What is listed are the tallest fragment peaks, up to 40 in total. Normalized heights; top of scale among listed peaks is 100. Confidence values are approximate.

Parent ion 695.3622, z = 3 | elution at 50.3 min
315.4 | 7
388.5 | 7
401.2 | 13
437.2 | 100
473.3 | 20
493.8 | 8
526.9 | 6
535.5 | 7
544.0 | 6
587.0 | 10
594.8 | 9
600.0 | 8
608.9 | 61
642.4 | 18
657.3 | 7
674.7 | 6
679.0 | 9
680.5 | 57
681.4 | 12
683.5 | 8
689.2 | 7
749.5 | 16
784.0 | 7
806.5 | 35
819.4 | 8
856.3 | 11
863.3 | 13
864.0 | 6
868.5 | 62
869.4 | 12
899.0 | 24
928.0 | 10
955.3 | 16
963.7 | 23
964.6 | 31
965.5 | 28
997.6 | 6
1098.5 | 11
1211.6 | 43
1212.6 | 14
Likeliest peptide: [TMT6plex]-AGDREDITEPAIC[Nethylmaleimide]ALR
How sure: secure
Modified residues: a TMT 6/10/11-plex tag on the N-terminus and N-ethylmaleimide on C13; Formula: C85[13C]4H147N24[15N]O30S; Calculated mass: 2083.0571 Da; Explained intensity: 64%; Organism: Mus musculus
Labelled peaks:
b4++	315.4
b6++	437.2
b3	473.3
b7++	493.8
b8-H2O++	535.5
b9-H2O++	600.0
b9++	608.9
b10++	657.3
b12++	749.5
y13++	806.5
b6-NH3	856.3
b13++	863.3
y14++	864.0
y7	868.5
y7 isotope	869.4
b14++	899.0
b15++	955.3
y8	997.6
y9	1098.5
y10	1211.6
y10 isotope	1212.6

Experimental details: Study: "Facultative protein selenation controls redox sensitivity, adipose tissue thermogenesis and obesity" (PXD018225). Organism of origin: Mus musculus. Protein cleavage by trypsin. Fragmentation was carried out by CID, with LTQ Orbitrap Velos as the instrument. Fragments were measured at unit resolution, so match them within 0.5 m/z.